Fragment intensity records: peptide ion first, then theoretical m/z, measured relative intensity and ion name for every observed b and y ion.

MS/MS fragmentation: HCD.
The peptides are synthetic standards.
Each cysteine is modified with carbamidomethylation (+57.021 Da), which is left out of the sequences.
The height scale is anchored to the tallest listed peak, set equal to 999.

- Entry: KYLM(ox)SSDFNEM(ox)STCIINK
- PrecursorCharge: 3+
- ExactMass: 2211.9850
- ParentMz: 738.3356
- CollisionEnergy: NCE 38
147.113 <341> "y1"
261.156 <999> "y2"
292.166 <64> "b2"
374.240 <441> "y3"
405.250 <153> "b3"
487.324 <196> "y4"
552.285 <63> "b4"
616.269 <63> "b10^2"
639.317 <35> "b5"
647.354 <156> "y5"
726.349 <51> "b6"
748.402 <178> "y6"
835.434 <322> "y7"
841.376 <405> "b7"
982.470 <55> "y8"
988.444 <116> "b8"
1102.487 <149> "b9"
END

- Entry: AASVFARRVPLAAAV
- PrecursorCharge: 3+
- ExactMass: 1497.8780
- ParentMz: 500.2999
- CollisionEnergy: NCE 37
118.086 <652> "y1"
143.081 <201> "b2"
189.123 <293> "y2"
230.114 <77> "b3"
260.160 <7> "y3"
329.182 <23> "b4"
430.248 <100> "b8^2"
476.250 <6> "b5"
479.783 <38> "b9^2"
512.325 <6> "y10^2"
528.309 <30> "b10^2"
541.334 <29> "y6"
584.851 <334> "b11^2"
585.859 <68> "y11^2"
620.370 <999> "b12^2"
635.393 <41> "y12^2"
655.888 <843> "b13^2"
678.909 <380> "y13^2"
691.407 <216> "b14^2"
703.389 <13> "b7"
714.428 <120> "y14^2"
796.504 <8> "y8"
859.490 <7> "b8"
1055.611 <7> "b10"
1239.732 <9> "b12"
1310.769 <6> "b13"
END

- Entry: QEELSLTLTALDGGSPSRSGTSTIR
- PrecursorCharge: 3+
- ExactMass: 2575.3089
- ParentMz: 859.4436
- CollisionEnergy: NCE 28
175.119 <182> "y1"
258.108 <149> "b2"
387.151 <158> "b3"
500.235 <62> "b4"
631.826 <434> "y13^2"
689.339 <167> "y14^2"
745.882 <216> "y15^2"
781.400 <324> "y16^2"
831.924 <497> "y17^2"
888.466 <631> "y18^2"
938.990 <945> "y19^2"
995.532 <406> "y20^2"
1039.048 <999> "y21^2"
1095.590 <237> "y22^2"
1160.111 <338> "y23^2"
END

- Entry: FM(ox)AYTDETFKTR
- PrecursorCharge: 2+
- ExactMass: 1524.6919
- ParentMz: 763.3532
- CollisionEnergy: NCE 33
175.119 <98> "y1"
276.167 <132> "y2"
295.111 <673> "b2"
366.148 <471> "b3"
391.214 <4> "y6^2"
404.262 <98> "y3"
448.727 <20> "y7^2"
499.251 <65> "y8^2"
529.212 <31> "b4"
551.330 <96> "y4"
580.783 <85> "y9^2"
616.301 <98> "y10^2"
652.378 <192> "y5"
689.819 <90> "y11^2"
781.420 <361> "y6"
896.447 <367> "y7"
997.495 <810> "y8"
1160.558 <519> "y9"
1231.595 <999> "y10"
1378.631 <5> "y11"
END

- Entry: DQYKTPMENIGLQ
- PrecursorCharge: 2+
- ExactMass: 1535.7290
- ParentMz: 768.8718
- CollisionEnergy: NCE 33
147.076 <999> "y1"
244.093 <325> "b2"
260.160 <204> "y2"
317.182 <39> "y3"
407.156 <50> "b3"
430.266 <21> "y4"
497.221 <36> "b8^2"
554.242 <36> "b9^2"
636.299 <160> "b5"
864.392 <63> "b7"
901.445 <31> "y8"
993.435 <52> "b8"
1107.478 <73> "b9"
1130.587 <30> "y10"
1220.562 <30> "b10"
1277.583 <26> "b11"
END

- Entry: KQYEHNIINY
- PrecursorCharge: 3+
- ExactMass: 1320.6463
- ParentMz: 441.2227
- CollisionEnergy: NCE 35
182.081 <233> "y1"
257.161 <8> "b2"
296.124 <21> "y2"
343.666 <175> "b5^2"
387.201 <22> "y6^2"
400.688 <999> "b6^2"
409.208 <11> "y3"
420.224 <6> "b3"
457.230 <243> "b7^2"
513.772 <16> "b8^2"
533.254 <2> "y8^2"
549.267 <13> "b4"
570.793 <9> "b9^2"
686.326 <63> "b5"
800.369 <51> "b6"
913.453 <19> "b7"
1026.537 <3> "b8"
END

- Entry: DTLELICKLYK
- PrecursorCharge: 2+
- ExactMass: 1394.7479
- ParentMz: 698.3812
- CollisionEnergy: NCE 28
147.113 <392> "y1"
217.082 <427> "b2"
310.176 <553> "y2"
330.166 <294> "b3"
423.260 <204> "y3"
459.209 <714> "b4"
469.281 <109> "y7^2"
487.255 <56> "b8^2"
533.802 <312> "y8^2"
543.797 <9> "b9^2"
551.355 <144> "y4"
572.293 <436> "b5"
590.344 <849> "y9^2"
640.868 <394> "y10^2"
685.377 <221> "b6"
711.386 <845> "y5"
824.470 <999> "y6"
845.407 <73> "b7"
937.554 <943> "y7"
973.502 <76> "b8"
1066.597 <777> "y8"
1086.586 <361> "b9"
1179.681 <200> "y9"
1249.650 <188> "b10"
END

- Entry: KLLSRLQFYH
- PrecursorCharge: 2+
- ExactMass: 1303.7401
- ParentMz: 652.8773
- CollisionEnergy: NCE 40
156.077 <999> "y1"
242.186 <20> "b2"
319.140 <109> "y2"
355.270 <11> "b3"
420.277 <14> "b7^2"
466.208 <30> "y3"
493.811 <13> "b8^2"
598.404 <46> "b5"
707.351 <7> "y5"
711.488 <32> "b6"
839.546 <67> "b7"
863.452 <8> "y6"
950.484 <44> "y7"
986.615 <54> "b8"
1063.568 <94> "y8"
1149.678 <36> "b9"
1176.652 <51> "y9"
END

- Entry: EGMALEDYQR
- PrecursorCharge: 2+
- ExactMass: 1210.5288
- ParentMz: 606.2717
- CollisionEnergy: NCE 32
175.119 <126> "y1"
187.071 <243> "b2"
303.178 <65> "y2"
318.112 <199> "b3"
389.149 <75> "b4"
412.201 <23> "y6^2"
466.241 <342> "y3"
502.233 <12> "b5"
581.268 <391> "y4"
710.310 <999> "y5"
823.394 <737> "y6"
894.432 <614> "y7"
1025.472 <56> "y8"
1082.494 <48> "y9"
END

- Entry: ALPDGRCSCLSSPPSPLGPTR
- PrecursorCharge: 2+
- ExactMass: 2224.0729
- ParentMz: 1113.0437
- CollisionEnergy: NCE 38
175.119 <535> "y1"
373.219 <200> "y3"
430.241 <360> "y4"
640.378 <451> "y6"
824.462 <183> "y8"
914.943 <798> "y17^2"
921.515 <999> "y9"
1008.547 <245> "y10"
1095.579 <339> "y11"
1208.663 <216> "y12"
END

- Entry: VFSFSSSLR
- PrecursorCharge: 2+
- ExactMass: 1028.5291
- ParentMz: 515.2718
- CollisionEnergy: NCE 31
175.119 <28> "y1"
247.144 <194> "b2"
288.203 <7> "y2"
334.176 <47> "b3"
348.687 <7> "y6^2"
375.235 <18> "y3"
392.203 <3> "y7^2"
462.267 <67> "y4"
465.738 <14> "y8^2"
549.299 <226> "y5"
696.367 <187> "y6"
783.400 <999> "y7"
930.468 <147> "y8"
END

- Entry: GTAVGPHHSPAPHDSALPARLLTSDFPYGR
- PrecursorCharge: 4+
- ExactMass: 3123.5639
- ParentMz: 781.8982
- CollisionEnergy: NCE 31
159.076 <72> "b2"
175.119 <290> "y1"
230.114 <148> "b3"
282.140 <69> "b9^3"
329.182 <89> "b4"
492.257 <160> "y4"
506.752 <152> "b11^2"
528.261 <52> "y9^2"
555.278 <89> "b12^2"
620.315 <121> "b7"
623.807 <135> "b13^2"
639.325 <999> "y5"
672.681 <288> "y18^3"
681.321 <229> "b14^2"
698.373 <66> "y12^2"
705.032 <606> "y19^3"
746.899 <342> "y13^2"
757.374 <204> "b8"
790.073 <189> "y22^3"
803.441 <242> "y14^2"
816.898 <61> "b17^2"
829.423 <73> "b25^3"
835.759 <131> "y23^3"
838.960 <193> "y15^2"
844.406 <223> "b9"
865.424 <88> "b18^2"
878.445 <96> "b26^3"
881.446 <173> "y24^3"
882.476 <948> "y16^2"
913.797 <69> "y25^3"
932.804 <236> "y26^3"
939.989 <962> "y17^2"
965.826 <63> "y27^3"
989.505 <168> "y28^3"
1008.518 <330> "y18^2"
1012.496 <627> "b11"
1057.045 <206> "y19^2"
1109.549 <71> "b12"
1141.090 <270> "y21^2"
1142.601 <143> "b23^2"
1168.600 <78> "y10"
1184.606 <229> "y22^2"
1186.117 <75> "b24^2"
1253.135 <95> "y23^2"
END

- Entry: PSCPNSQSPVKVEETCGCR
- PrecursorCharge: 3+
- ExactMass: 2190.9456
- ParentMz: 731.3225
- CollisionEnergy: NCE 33
175.119 <42> "y1"
185.092 <133> "b2"
345.123 <160> "b3"
392.171 <40> "y3"
552.202 <59> "y4"
556.218 <31> "b5"
569.753 <114> "y9^2"
619.287 <6> "y10^2"
641.316 <11> "b12^2"
643.250 <10> "b6"
653.249 <129> "y5"
667.813 <87> "y11^2"
711.329 <93> "y12^2"
771.309 <24> "b7"
775.359 <24> "y13^2"
782.292 <167> "y6"
818.875 <133> "y14^2"
858.341 <47> "b8"
875.896 <97> "y15^2"
911.335 <321> "y7"
924.422 <999> "y16^2"
1004.438 <222> "y17^2"
1010.403 <299> "y8"
1047.954 <290> "y18^2"
1054.462 <48> "b10"
1138.498 <119> "y9"
1237.566 <26> "y10"
1334.619 <151> "y11"
1421.651 <53> "y12"
END

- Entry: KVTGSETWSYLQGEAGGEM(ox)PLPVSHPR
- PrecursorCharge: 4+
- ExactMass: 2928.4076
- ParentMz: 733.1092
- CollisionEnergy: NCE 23
175.119 <36> "y1"
228.171 <19> "b2"
272.172 <75> "y2"
329.218 <31> "b3"
346.696 <82> "y6^2"
445.224 <33> "b8^2"
488.740 <40> "b9^2"
496.263 <39> "y4"
525.282 <47> "y9^2"
559.939 <72> "y16^3"
570.272 <74> "b10^2"
597.633 <90> "y17^3"
602.314 <63> "b6"
618.314 <107> "y11^2"
626.814 <138> "b11^2"
646.824 <357> "y12^2"
682.343 <396> "y13^2"
690.843 <158> "b12^2"
692.384 <459> "y6"
703.362 <125> "b7"
719.354 <240> "b13^2"
746.864 <147> "y14^2"
775.375 <999> "y15^2"
783.875 <57> "b14^2"
819.394 <44> "b15^2"
839.404 <618> "y16^2"
889.441 <106> "b8"
895.946 <204> "y17^2"
976.473 <147> "b9"
977.478 <102> "y18^2"
1014.454 <44> "b19^2"
1020.994 <66> "y19^2"
1139.537 <277> "b10"
1252.621 <128> "b11"
END